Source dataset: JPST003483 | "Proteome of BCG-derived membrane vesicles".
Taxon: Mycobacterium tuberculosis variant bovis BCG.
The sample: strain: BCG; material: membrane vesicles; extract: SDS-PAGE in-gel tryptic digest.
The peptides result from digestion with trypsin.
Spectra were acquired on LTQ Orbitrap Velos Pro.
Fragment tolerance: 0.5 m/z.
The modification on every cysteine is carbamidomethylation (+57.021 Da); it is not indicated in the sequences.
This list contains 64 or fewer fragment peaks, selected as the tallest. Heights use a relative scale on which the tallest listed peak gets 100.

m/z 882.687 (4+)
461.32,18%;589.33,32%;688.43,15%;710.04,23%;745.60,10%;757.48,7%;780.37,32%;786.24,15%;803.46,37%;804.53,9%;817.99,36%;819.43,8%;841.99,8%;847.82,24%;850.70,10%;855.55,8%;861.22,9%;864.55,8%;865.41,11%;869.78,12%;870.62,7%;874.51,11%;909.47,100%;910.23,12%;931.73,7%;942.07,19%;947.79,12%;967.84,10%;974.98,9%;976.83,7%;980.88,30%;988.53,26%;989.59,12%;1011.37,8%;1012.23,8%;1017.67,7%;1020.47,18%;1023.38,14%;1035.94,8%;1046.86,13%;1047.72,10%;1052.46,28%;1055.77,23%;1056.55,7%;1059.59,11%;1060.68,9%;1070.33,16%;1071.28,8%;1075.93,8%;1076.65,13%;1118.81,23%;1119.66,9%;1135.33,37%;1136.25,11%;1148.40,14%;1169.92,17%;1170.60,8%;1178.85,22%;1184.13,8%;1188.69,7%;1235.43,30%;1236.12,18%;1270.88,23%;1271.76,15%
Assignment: KSSNPTEAIAYANAASTLAAHAQSLANADVQSAQR - 99%
Explained intensity: 50% | Bond coverage: 15 of 34 | Source protein: UPF0603 protein Rv2345 (Rv2345, P9WFJ5) | Species: Mycobacterium tuberculosis | Order not shown by the fragments: K1-A12, N13-A14, T17-L18, A20-Q23, S32-R35
Interpreted peaks:
461.32,y4
589.33,y5
688.43,y6
803.46,y7
874.51,y8
988.53,y9
1059.59,y10
869.78,y17^2
976.83,y19^2
1055.77,y21^2
1148.40,y23^2
710.04,b14^2
745.60,b15^2
931.73,b19^2
1135.33,b23^2
1178.85,b24^2
1235.43,b25^2
1270.88,b26^2
909.47,b28^3
980.88,b30^3
804.53,y7 M+1
989.59,y9 M+1
1060.68,y10 M+1